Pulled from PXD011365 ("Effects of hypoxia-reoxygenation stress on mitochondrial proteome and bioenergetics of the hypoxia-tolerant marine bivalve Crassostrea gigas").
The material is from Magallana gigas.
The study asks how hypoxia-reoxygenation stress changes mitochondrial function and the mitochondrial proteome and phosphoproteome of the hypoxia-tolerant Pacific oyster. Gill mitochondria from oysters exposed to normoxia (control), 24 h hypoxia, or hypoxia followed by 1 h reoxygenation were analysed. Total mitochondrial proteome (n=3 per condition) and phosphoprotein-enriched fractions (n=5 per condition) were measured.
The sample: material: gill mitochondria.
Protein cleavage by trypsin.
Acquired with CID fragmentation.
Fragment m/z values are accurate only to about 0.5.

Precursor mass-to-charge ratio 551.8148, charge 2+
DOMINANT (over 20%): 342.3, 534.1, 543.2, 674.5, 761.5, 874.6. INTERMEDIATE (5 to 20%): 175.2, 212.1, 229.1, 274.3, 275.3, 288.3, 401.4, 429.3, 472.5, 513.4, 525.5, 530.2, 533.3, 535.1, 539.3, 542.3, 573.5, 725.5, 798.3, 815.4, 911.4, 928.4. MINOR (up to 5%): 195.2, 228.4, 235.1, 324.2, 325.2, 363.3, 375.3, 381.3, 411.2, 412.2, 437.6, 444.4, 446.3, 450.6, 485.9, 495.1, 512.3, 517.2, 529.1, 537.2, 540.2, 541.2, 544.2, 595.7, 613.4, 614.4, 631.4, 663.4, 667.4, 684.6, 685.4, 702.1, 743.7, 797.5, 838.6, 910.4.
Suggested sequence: NNLSTTALIR
Match probability: 99%
Elemental formula: C46H83N15O16 | Cleavages seen: 9 of 9 | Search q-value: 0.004 | Specificity: one end was not made by the enzyme | Residues whose order the peaks leave open: none
Fragment ions: 175.2 is y1, 212.1 is b2-NH3, 229.1 is b2, 288.3 is y2, 324.2 is b3-H2O, 325.2 is b3-NH3, 342.3 is b3, 381.3 is y7^2, 401.4 is y3, 412.2 is b4-NH3, 429.3 is b4, 472.5 is y4, 495.1 is y9^2, 512.3 is b5-H2O, 513.4 is b5-NH3, 530.2 is b5, 543.2 is p-H2O^2, 573.5 is y5, 631.4 is b6, 674.5 is y6, 685.4 is b7-NH3, 761.5 is y7, 797.5 is b8-H2O, 815.4 is b8, 874.6 is y8